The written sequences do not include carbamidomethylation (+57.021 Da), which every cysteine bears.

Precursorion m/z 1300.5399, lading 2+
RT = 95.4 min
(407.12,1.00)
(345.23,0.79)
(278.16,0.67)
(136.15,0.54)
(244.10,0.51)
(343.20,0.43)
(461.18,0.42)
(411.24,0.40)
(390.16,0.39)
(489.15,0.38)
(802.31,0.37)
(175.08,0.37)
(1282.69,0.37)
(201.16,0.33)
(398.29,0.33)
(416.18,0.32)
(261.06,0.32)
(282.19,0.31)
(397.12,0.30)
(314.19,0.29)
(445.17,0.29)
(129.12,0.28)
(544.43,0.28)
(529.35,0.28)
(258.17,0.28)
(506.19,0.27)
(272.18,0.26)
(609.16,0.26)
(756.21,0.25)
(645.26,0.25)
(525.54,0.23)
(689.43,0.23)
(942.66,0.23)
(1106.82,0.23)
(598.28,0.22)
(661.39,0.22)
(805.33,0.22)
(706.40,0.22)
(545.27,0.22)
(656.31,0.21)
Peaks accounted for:
407.12	b3
278.16	b2
390.16	b3-NH3
489.15	b4-NH3
802.31	b7-NH3
261.06	b2-NH3
129.12	y1-H2O
506.19	b4
609.16	y5
756.21	y6
689.43	b6-NH3
706.40	b6
Peptide candidates:
1. YNEVAELMATDYSDELM(+15.99)EEM(+15.99)GK (prob. 0.75)
2. YNEVAELM(+15.99)ATDYSDELMEEM(+15.99)GK (prob. 0.10)
Taxon: Mycolicibacterium smegmatis
Precursor neutral mass: 2599.065 Da

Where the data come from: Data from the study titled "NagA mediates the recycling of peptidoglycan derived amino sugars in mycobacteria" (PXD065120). Sample organism: Mycolicibacterium smegmatis. Digest: trypsin. Tandem mass spectra were obtained on Orbitrap Fusion. Fragment tolerance: 0.5 m/z.